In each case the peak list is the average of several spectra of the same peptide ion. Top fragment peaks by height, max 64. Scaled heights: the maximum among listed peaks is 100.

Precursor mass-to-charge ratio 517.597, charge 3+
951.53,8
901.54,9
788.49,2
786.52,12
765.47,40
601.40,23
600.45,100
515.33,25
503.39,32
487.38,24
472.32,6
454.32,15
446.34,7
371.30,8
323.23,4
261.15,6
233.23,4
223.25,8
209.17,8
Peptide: HLHVYDWPGGELK [99%]
Formula: C73H103N19O19
Bond coverage: 7 of 12
Order taken from the database: L2-V4, G10-K13
Peak assignments:
951.53,8 b7
901.54,9 y8
788.49,2 ?
786.52,12 y7
765.47,40 b6
601.40,23 y6 13C
600.45,100 y6
515.33,25 ?
503.39,32 y5
487.38,24 b4
472.32,6 y12³⁺
454.32,15 ?
446.34,7 y4
371.30,8 y3-H2O
323.23,4 ?
261.15,6 ?
233.23,4 b2-H2O
223.25,8 a2
209.17,8 ?

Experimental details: Sample organism: Zea mays. Note that fragmentation was by HCD. Fragment tolerance: 0.5 m/z.